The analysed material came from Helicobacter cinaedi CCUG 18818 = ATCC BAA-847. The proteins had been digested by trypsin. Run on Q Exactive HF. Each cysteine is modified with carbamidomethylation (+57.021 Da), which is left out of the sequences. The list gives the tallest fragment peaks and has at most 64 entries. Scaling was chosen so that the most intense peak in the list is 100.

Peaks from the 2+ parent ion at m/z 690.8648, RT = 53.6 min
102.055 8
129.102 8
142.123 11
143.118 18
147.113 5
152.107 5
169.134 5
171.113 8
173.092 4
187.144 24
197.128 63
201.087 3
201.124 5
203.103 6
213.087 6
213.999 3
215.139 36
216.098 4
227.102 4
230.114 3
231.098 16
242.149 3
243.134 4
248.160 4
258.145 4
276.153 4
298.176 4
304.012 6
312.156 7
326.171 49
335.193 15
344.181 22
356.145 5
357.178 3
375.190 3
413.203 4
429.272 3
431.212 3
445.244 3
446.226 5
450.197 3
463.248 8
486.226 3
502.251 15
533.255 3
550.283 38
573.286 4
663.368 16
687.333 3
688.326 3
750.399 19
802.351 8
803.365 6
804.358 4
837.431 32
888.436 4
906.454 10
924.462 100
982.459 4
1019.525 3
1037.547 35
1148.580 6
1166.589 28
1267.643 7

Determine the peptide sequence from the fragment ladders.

Precursor neutral mass is 1379.715 Da (m/z 690.8648, charge state 2+).

y-ion series, C-terminus onward, starting at 19.018 (water plus a proton):
y1 147.113: +128.095 = K
y2 248.160: +101.047 = T
y3 335.193: +87.033 = S
y4 463.248: +128.055 = Q
y5 550.283: +87.035 = S
y6 663.368: +113.085 = L/I
y7 750.399: +87.031 = S
y8 837.431: +87.032 = S
y9 924.462: +87.031 = S
y10 1037.547: +113.085 = L/I
y11 1166.589: +129.042 = E
y12 1267.643: +101.054 = T
Between the last y ion and the whole peptide (MH+): 113.08 = L/I

The b series is read from the N-terminus and starts from a proton (1.007):
b2 215.139: +214.132 = a gap (could be L/I + T, in either order)
b3 344.181: +129.042 = E

The matched peptide reads LTEISSSISQSTK and has a calculated mass of 1379.714 Da. The masses do not tell L from I, so that choice is not read from the ladders.

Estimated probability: 99%
Peak annotations:
imm(E)	102.055
y1-H2O+	129.102
y1+	147.113
a2+	187.144
b2-H2O+	197.128
internal IS	201.124
internal TE-CO	203.103
internal TE-H2O	213.087
b2+	215.139
internal SQ	216.098
internal TE	231.098
internal EI	243.134
y2+	248.160
b3-H2O+	326.171
y3+	335.193
b3+	344.181
internal ISSS	375.190
internal TEIS	431.212
y4-H2O+	445.244
y4-NH3+	446.226
y4+	463.248
y5-NH3+	533.255
y5+	550.283
y6+	663.368
y7+	750.399
y8+	837.431
y9-H2O+	906.454
y9+	924.462
y10+	1037.547
y11-H2O+	1148.580
y11+	1166.589
y12+	1267.643